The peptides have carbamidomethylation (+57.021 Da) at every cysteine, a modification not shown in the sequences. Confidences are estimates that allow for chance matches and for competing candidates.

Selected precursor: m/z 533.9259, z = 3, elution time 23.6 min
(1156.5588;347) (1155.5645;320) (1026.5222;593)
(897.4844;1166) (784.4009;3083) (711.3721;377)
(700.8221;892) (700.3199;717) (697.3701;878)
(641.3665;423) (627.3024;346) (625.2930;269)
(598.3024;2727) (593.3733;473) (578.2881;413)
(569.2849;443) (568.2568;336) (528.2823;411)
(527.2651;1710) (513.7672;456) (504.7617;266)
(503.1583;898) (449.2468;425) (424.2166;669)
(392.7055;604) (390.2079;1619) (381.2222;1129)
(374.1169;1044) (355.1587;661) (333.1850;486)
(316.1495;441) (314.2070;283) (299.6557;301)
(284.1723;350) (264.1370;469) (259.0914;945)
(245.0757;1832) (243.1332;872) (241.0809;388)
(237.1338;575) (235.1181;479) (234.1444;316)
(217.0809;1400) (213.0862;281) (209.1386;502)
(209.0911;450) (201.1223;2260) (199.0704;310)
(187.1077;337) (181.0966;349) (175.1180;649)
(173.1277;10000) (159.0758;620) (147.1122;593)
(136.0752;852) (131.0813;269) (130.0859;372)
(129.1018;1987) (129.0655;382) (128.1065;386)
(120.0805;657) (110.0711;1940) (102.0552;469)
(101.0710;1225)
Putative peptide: no confident match
Observed mass: 1598.756 Da

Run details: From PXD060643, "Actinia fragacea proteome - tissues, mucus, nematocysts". The sample comes from Actinia fragacea. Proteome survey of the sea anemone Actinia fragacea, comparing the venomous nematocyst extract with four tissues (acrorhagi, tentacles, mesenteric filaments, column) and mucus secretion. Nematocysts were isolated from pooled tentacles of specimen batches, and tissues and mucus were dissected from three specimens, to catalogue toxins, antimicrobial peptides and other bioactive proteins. Experimental condition: extract: SDT buffer protein extract, trypsin digest. enzyme=trypsin. The experiment used Q Exactive HF as its mass spectrometer.